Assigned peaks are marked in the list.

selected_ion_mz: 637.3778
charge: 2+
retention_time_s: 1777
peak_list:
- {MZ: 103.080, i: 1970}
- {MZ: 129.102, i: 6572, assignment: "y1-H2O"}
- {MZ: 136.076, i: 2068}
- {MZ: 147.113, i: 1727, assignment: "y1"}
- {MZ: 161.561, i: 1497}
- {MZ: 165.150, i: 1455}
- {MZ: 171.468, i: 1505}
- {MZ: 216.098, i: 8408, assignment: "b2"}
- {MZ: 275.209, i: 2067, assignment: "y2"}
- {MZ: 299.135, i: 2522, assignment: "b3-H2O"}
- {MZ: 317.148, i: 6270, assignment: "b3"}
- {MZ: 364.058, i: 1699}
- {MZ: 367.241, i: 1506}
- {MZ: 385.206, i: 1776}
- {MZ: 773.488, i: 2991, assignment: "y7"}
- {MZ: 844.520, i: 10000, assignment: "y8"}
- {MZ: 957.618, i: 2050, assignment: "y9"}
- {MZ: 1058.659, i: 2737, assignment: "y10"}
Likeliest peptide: TNTLAAQSVIKK 99%
Modified residues: none | Precursor error: +0.7 ppm | Matched intensity: 77% | Backbone bonds with an ion: 6 of 11 | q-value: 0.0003 | From protein: Vesicle transport protein USE1 (USE1, Q9NZ43) | Observed mass: 1272.741 Da | Stretches of unproven order: T1-N2, A6-I10

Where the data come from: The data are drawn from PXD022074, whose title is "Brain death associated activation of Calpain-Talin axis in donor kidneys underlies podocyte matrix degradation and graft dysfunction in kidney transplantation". Biological source: Homo sapiens. Conditions of this sample: run type: fraction series; material: kidney cortex biopsy, pooled; fraction: gel slice 18. The proteins underwent trypsin digestion. Recorded on Q Exactive HF.